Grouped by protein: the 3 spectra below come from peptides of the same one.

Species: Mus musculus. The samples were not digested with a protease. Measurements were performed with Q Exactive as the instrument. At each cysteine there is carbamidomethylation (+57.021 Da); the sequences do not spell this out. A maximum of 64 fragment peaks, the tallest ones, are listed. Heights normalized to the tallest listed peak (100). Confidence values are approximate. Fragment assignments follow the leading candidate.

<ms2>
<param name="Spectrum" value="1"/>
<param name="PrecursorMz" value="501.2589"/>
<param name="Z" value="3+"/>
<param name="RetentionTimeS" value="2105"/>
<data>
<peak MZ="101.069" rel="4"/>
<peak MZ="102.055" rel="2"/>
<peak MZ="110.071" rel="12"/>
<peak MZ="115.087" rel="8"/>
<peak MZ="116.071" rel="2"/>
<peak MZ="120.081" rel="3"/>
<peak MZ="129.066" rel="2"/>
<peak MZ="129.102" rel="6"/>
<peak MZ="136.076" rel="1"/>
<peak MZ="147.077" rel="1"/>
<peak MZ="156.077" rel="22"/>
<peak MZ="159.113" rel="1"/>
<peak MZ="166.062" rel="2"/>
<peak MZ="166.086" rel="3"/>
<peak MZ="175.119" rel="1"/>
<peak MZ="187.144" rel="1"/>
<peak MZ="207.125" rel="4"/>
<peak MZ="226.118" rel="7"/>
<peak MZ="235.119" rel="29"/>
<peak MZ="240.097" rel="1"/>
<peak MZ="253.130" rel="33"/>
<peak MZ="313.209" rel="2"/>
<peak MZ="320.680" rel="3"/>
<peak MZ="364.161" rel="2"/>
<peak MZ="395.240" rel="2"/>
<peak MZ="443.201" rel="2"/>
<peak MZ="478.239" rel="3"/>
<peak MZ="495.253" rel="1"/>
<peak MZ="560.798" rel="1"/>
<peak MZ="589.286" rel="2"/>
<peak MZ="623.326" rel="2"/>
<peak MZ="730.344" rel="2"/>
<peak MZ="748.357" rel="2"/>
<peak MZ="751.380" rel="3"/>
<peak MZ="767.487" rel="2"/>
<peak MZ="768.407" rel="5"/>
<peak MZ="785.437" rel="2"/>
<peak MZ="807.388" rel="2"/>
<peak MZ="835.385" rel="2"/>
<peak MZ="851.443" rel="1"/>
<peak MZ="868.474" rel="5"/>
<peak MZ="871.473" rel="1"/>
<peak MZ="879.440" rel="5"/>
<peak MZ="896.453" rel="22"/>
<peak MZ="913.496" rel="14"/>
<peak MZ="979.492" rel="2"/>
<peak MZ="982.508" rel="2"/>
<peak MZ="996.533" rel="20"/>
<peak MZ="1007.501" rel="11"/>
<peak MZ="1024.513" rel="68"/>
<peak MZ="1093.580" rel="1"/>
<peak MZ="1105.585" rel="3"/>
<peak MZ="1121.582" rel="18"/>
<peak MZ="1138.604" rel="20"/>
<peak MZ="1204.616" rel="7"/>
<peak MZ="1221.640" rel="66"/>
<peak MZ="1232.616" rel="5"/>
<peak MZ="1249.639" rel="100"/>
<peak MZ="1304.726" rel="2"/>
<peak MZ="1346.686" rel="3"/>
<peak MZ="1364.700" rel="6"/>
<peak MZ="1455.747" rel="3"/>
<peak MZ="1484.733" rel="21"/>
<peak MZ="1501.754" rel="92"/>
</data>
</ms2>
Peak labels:
| m/z | ion |
|---|---|
| 156.077 | y1 |
| 253.130 | y2 |
| 478.239 | y4 |
| 313.209 | b2 |
| 320.680 | b5++ |
| 768.407 | b6 |
| 1121.582 | b9 |
| 1249.639 | b10 |
| 1346.686 | b11 |
| 235.119 | y2-H2O |
| 364.161 | y3-NH3 |
| 623.326 | b5-NH3 |
| 751.380 | b6-NH3 |
| 879.440 | b7-NH3 |
| 1007.501 | b8-NH3 |
| 1232.616 | b10-NH3 |
| 1093.580 | a9 |
| 1221.640 | a10 |
| 495.253 | precursor-H2O+++ |
| 1501.754 | precursor |
| 226.118 | internal QP |
| 102.055 | immonium E |
| 110.071 | immonium H |
What it could be:
* RRPTEQQQPQPH | 99%

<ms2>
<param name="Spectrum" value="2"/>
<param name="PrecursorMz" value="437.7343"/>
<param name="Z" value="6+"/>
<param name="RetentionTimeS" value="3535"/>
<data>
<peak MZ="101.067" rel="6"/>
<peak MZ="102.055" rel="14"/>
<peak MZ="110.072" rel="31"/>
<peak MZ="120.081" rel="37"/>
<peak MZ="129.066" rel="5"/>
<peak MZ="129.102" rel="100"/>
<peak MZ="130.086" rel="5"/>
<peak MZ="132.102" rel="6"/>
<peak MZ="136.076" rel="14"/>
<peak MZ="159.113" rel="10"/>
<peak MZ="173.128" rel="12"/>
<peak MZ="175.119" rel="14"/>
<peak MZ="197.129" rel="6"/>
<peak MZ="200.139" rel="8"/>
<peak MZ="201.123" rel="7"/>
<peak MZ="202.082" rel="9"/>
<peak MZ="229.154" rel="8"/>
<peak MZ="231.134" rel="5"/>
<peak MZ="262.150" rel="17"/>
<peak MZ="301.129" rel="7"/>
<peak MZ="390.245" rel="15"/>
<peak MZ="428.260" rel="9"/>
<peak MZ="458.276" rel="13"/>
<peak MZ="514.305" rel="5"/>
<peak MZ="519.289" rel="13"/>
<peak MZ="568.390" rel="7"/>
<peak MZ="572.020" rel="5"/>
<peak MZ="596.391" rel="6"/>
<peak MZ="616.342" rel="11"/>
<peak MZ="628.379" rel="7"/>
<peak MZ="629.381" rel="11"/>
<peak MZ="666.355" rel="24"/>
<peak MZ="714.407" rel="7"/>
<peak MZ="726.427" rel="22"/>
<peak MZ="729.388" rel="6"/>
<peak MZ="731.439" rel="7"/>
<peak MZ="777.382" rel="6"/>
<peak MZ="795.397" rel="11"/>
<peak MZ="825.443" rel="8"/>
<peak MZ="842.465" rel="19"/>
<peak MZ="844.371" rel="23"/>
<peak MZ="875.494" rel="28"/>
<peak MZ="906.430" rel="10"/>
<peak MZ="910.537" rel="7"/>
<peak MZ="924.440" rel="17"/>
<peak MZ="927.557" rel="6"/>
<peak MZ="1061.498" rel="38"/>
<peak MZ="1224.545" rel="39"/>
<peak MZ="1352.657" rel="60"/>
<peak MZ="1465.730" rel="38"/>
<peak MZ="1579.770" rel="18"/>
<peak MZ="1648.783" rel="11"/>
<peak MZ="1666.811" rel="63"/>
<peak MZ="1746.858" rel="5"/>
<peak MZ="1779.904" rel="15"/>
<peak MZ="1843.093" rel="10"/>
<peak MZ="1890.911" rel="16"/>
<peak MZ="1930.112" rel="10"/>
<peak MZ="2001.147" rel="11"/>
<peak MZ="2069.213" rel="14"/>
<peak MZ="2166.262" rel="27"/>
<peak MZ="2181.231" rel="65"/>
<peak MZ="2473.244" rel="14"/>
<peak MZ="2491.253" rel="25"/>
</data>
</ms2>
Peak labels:
| m/z | ion |
|---|---|
| 175.119 | y1 |
| 262.150 | y2 |
| 390.245 | y3 |
| 519.289 | y4 |
| 666.355 | y5 |
| 795.397 | y6 |
| 924.440 | y7 |
| 1061.498 | y8 |
| 1352.657 | y10 |
| 1465.730 | y11 |
| 1579.770 | y12 |
| 1666.811 | y13 |
| 1779.904 | y14 |
| 714.407 | b6 |
| 842.465 | b7 |
| 777.382 | y6-H2O |
| 906.430 | y7-H2O |
| 1648.783 | y13-H2O |
| 1890.911 | y15-NH3 |
| 2491.253 | y20-NH3 |
| 825.443 | b7-NH3 |
| 173.128 | internal IS-CO |
| 201.123 | internal IS |
| 202.082 | internal SN |
| 301.129 | internal YH |
| 102.055 | immonium E |
| 110.072 | immonium H |
| 120.081 | immonium F |
| 136.076 | immonium Y |
What it could be:
* IKKTQDQISNIKYHEEFEKSR | 98%

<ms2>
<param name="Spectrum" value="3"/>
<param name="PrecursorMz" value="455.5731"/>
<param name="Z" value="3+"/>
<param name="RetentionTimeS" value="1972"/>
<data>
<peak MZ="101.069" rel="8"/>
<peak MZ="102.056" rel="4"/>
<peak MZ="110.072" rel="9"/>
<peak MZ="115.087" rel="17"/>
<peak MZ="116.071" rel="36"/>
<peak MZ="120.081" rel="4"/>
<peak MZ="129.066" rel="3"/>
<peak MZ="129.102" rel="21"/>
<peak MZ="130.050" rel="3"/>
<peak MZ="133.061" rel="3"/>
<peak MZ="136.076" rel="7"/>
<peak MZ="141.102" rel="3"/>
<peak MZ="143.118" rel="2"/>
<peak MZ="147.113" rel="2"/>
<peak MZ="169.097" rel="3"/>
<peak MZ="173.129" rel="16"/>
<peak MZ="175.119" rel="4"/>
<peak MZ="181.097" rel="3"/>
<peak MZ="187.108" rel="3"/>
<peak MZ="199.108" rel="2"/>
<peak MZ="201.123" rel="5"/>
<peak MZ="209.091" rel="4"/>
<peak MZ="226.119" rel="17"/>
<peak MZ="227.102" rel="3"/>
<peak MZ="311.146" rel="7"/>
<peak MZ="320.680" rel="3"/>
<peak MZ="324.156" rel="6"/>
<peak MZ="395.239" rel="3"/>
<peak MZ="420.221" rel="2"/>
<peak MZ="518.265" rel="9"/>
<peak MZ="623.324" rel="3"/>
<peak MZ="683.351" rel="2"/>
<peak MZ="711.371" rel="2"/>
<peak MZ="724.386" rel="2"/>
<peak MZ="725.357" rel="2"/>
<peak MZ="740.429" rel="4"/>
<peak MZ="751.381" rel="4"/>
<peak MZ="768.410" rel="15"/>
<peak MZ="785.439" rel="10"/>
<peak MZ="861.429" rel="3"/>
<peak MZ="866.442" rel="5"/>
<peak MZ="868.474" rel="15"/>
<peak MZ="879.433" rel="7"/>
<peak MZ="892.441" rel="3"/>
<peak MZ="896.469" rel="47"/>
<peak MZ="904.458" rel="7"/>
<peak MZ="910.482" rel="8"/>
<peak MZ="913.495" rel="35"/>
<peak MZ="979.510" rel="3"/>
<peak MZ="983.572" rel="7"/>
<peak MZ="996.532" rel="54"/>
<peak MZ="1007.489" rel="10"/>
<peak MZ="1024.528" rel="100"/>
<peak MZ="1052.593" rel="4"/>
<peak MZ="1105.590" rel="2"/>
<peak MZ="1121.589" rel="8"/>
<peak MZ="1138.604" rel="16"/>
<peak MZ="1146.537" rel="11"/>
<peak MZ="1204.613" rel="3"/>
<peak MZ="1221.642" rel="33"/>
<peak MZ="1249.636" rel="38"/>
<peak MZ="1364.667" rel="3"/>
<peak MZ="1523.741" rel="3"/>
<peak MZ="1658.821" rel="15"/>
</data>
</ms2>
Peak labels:
| m/z | ion |
|---|---|
| 116.071 | y1 |
| 725.357 | y6 |
| 320.680 | b5++ |
| 768.410 | b6 |
| 896.469 | b7 |
| 1024.528 | b8 |
| 1121.589 | b9 |
| 1249.636 | b10 |
| 226.119 | y2-H2O |
| 227.102 | y2-NH3 |
| 324.156 | y3-NH3 |
| 623.324 | b5-NH3 |
| 751.381 | b6-NH3 |
| 868.474 | a7 |
| 996.532 | a8 |
| 1221.642 | a10 |
| 181.097 | internal PT-H2O |
| 199.108 | internal PT |
| 102.056 | immonium E |
What it could be:
* RRPTEQQQPQP | 99%

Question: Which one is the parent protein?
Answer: LIM and SH3 domain protein 1 (Lasp1, Q61792).

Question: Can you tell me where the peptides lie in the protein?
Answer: IKKTQDQISNIKYHEEFEKSR (110-130), RRPTEQQQPQP (153-163), RRPTEQQQPQPH (153-164).

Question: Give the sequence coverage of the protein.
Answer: 13%, that is 33 of 263 residues.